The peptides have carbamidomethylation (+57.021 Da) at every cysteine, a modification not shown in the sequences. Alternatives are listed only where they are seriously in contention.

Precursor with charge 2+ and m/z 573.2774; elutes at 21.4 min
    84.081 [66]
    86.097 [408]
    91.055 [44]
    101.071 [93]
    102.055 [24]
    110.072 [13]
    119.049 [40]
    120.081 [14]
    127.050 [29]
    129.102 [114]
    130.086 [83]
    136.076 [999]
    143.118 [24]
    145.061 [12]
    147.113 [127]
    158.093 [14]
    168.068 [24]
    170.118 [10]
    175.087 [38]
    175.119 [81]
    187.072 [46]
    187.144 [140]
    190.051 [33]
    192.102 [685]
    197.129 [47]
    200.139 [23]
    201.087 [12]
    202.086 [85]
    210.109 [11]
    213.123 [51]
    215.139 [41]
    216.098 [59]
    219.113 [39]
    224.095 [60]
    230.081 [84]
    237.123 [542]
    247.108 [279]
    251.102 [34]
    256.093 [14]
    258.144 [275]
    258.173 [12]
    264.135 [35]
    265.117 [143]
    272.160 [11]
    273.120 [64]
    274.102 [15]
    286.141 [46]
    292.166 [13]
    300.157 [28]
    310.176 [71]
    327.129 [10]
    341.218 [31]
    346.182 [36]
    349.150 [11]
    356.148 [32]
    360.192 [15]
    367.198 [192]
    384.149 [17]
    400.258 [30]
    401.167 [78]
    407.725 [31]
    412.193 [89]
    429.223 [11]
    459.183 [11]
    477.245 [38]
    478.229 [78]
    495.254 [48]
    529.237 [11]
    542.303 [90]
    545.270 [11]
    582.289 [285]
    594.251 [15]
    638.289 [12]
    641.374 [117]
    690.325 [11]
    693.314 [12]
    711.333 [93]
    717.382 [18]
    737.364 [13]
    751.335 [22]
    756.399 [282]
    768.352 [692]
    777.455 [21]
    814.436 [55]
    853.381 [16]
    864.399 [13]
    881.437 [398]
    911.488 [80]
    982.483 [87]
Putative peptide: YTLGESQGYK (very strong)
Modifications: none; Formula: C51H76N12O18; Precursor mass error: +0.2 ppm; Intensity explained: 64%; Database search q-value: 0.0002; Source protein: Leukotriene A-4 hydrolase (Lta4h, P24527); Residues: 74-83; Order taken from the database: none
Ion assignments: 84.081 is Imm-K-NH3, 86.097 is Imm-L/I, 101.071 is Imm-Q, 102.055 is Imm-E, 129.102 is y1-H2O, 130.086 is y1-NH3, 136.076 is Imm-Y, 147.113 is y1, 187.072 is int. GE, 187.144 is int. TL-CO, 197.129 is int. TL-H2O, 215.139 is int. TL, 216.098 is int. SQ, 237.123 is a2, 247.108 is b2-H2O, 256.093 is int. GES-H2O, 265.117 is b2, 272.160 is int. TLG, 273.120 is int. SQG, 274.102 is int. GES, 292.166 is y2-H2O, 300.157 is int. LGE, 310.176 is y2, 349.150 is int. QGY, 360.192 is b3-H2O, 367.198 is y3, 477.245 is y4-H2O, 478.229 is y4-NH3, 495.254 is y4, 582.289 is y5, 693.314 is y6-H2O, 711.333 is y6, 768.352 is y7, 881.437 is y8, 982.483 is y9

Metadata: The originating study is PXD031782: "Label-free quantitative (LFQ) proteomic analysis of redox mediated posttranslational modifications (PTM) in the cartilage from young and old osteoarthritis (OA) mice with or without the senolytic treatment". The sample is from Mus musculus. The study asks whether intra-articular senolytic treatment (UBX0101, a p53/MDM2 interaction inhibitor) changes oxidative post-translational modifications (advanced glycation and lipoxidation end products) and protein abundance in knee joint cartilage of young and aged mice with surgically induced osteoarthritis. Young (10 week) and aged (19 month) male mice received anterior cruciate ligament transection and then vehicle or UBX0101 injections, and cartilage proteins were analysed by label-free proteomics. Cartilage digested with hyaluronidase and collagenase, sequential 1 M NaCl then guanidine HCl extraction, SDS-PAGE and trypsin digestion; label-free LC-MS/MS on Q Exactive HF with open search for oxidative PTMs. Sample conditions: strain: C57BL/6; material: knee joint cartilage; health: osteoarthritis (anterior cruciate ligament transection). The protease used was trypsin. Instrument of acquisition: Q Exactive HF.